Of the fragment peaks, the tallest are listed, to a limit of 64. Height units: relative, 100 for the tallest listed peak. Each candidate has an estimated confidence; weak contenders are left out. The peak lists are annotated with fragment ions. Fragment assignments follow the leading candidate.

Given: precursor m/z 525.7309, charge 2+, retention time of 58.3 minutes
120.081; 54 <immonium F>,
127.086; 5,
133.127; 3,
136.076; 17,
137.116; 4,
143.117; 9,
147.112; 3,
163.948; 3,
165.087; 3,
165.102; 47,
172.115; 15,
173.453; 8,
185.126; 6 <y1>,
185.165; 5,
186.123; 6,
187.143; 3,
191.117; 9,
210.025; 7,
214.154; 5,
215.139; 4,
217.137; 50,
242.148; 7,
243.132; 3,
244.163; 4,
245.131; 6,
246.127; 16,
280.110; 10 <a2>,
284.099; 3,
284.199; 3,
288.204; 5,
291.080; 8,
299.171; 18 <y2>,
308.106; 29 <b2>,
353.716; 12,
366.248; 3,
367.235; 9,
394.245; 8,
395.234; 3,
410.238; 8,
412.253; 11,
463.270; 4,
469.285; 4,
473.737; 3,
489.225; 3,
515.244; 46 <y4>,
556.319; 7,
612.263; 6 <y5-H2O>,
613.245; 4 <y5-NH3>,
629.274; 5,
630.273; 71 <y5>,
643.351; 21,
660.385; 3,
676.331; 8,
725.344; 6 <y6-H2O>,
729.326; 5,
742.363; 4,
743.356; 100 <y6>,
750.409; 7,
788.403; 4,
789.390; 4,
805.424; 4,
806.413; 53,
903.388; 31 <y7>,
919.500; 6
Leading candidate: FC(+57.02)IDSENR(+10.01) - 99%
Elemental formula: C36[13C]6H65N9[15N]4O16S; Theoretical neutral mass: 1049.4476 Da; Share of listed intensity explained: 45%; Species: Homo sapiens; Measured neutral mass: 1049.447 Da

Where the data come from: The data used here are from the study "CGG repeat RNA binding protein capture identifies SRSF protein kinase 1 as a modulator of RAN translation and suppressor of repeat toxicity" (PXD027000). Material from Homo sapiens was analysed. Triplex SILAC HEK293T, PP7-tagged RNA baits captured with PCP-3xFLAG on M2 FLAG beads; on-bead DTT reduction and trypsin digestion; 50 cm PepMap C18 nano-LC, 180 min gradient; Orbitrap Fusion. Conditions of this sample: strain: HEK293T; material: cells; extract: FLAG pull-down of PP7-tagged RNA. Protease: trypsin. Instrument = Orbitrap Fusion; fragmentation = HCD.